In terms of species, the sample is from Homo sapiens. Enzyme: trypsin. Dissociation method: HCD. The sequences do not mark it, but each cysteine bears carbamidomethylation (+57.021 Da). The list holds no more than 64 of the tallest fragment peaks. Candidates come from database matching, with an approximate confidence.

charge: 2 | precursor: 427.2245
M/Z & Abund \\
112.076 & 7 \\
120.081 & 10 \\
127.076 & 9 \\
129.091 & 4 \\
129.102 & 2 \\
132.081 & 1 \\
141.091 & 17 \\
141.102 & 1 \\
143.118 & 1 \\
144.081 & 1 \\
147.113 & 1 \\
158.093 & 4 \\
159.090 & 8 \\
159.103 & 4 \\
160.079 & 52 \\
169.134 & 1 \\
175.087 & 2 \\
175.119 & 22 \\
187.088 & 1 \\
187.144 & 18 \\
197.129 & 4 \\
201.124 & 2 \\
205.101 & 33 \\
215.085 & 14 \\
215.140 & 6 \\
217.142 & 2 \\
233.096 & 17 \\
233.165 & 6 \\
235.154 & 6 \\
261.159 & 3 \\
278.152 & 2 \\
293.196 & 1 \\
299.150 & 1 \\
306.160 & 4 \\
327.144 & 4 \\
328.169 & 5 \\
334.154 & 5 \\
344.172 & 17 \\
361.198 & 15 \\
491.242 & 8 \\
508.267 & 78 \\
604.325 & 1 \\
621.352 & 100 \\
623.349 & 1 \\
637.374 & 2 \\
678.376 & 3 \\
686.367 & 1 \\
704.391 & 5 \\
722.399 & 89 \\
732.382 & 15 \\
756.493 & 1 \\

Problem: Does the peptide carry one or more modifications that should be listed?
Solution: No reportable modification.

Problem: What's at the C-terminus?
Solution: That is arginine (R).

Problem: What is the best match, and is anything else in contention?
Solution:
1) MTIFWR	0.99

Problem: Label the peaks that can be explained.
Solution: Imm-F (120.081), y1-NH3 (158.093), Imm-W (159.090), y1 (175.119), TI-CO internal (187.144), TI-H2O internal (197.129), a2 (205.101), b2-H2O (215.085), TI internal (215.140), b2 (233.096), IF-CO internal (233.165), IF internal (261.159), FW-CO internal (306.160), b3-H2O (328.169), FW internal (334.154), y2-NH3 (344.172), y2 (361.198), y3-NH3 (491.242), y3 (508.267), y4-NH3 (604.325), y4 (621.352), y5-H2O (704.391), y5 (722.399)

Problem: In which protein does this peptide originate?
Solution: Lipid scramblase CLPTM1L (CLPTM1L, Q96KA5), residues 370 to 375.